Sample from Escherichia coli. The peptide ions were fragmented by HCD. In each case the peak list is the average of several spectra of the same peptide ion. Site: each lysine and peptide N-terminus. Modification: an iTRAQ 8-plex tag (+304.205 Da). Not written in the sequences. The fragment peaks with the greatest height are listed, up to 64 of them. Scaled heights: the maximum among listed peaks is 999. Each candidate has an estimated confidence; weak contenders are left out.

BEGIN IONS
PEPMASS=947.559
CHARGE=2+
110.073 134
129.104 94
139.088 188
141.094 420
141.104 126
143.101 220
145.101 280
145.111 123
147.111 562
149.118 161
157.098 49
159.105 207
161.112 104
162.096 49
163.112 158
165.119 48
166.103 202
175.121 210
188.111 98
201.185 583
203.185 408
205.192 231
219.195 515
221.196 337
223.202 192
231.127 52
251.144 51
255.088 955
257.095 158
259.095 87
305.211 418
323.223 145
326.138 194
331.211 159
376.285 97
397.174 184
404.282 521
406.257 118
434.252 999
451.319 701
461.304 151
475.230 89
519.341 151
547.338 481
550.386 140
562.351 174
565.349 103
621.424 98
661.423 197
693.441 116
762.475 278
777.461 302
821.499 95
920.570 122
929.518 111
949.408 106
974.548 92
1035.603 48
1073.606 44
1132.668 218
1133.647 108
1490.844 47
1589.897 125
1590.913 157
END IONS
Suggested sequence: VGTVTPN(+0.98)VAEAVK
Confidence: 99%
Modified residues: deamidation on N7; Elemental formula: C70[13C]14H144N20[15N]2O26; Monoisotopic mass: 1893.1033 Da; Matched intensity: 24%; From protein: Large ribosomal subunit protein uL1 (rplA, P0A7L0); Stretches of unproven order: A9-E10
Marked peaks: 305.211 cleaved tag; 376.285 a1; 404.282 b1; 451.319 y1; 461.304 b2; 550.386 y2; 562.351 b3; 621.424 y3; 661.423 b4; 762.475 b5; 821.499 y5; 920.570 y6; 974.548 b7; 1035.603 y7; 1073.606 b8; 1132.668 y8; 1490.844 y12